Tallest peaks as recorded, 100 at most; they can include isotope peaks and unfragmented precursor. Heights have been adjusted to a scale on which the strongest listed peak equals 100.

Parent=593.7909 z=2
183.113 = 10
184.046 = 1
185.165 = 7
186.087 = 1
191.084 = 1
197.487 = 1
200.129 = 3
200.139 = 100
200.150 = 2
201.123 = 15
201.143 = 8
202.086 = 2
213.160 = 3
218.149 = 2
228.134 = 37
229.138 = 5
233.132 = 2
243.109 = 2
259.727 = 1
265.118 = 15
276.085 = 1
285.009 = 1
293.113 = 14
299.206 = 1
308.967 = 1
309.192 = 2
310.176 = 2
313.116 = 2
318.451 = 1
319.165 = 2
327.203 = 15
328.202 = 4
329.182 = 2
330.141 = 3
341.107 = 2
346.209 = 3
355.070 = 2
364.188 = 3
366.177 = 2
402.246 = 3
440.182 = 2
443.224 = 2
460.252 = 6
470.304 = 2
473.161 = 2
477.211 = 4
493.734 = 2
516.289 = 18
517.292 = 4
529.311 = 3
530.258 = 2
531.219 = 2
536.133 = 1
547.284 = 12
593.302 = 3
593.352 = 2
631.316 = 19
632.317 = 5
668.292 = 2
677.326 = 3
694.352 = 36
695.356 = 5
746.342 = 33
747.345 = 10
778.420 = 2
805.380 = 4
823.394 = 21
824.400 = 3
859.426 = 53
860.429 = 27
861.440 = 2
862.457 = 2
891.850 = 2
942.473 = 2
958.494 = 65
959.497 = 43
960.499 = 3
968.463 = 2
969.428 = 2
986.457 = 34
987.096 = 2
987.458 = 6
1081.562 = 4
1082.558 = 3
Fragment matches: [(218.149, "y2"), (346.209, "y3"), (460.252, "y4"), (547.284, "y5"), (694.352, "y6"), (823.394, "y7"), (986.457, "y8"), (493.734, "y8²⁺"), (201.123, "b2"), (364.188, "b3"), (969.428, "b8"), (200.139, "y2-H2O"), (329.182, "y3-NH3"), (443.224, "y4-NH3"), (530.258, "y5-NH3"), (677.326, "y6-NH3"), (805.380, "y7-H2O"), (183.113, "b2-H2O"), (330.141, "SNQ internal"), (440.182, "YEF internal"), (477.211, "FSNQ internal"), (201.143, "y2-H2O M+1"), (695.356, "y6 M+1"), (824.400, "y7 M+1"), (987.458, "y8 M+1")]
Proposed sequence: SIYEFSNQAK
Estimated confidence: 99%
Other possibilities: none in contention
PTMs: none
Formula: C53H79N13O18
Theoretical neutral mass: 1185.5666 Da
Cleavages seen: 7 of 9
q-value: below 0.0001
Species: Chlorobaculum tepidum
Neutral mass: 1185.567 Da
Stretches of unproven order: S1-I2, A9-K10
Another precursor seems to contribute: NIVIDDNQVR (2+, m/z 593.31): b2 228.134, b3 327.203, y3 402.246, y4 516.289, y5 631.316, y6 746.342, y7 859.426, y8 958.494

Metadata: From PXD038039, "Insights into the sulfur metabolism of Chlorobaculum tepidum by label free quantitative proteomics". Species: Chlorobaculum tepidum TLS. Conditions of this sample: material: whole cell lysate; time: 40 hours post incubation. Digestion of the proteins employed trypsin. Method used for fragmentation: HCD.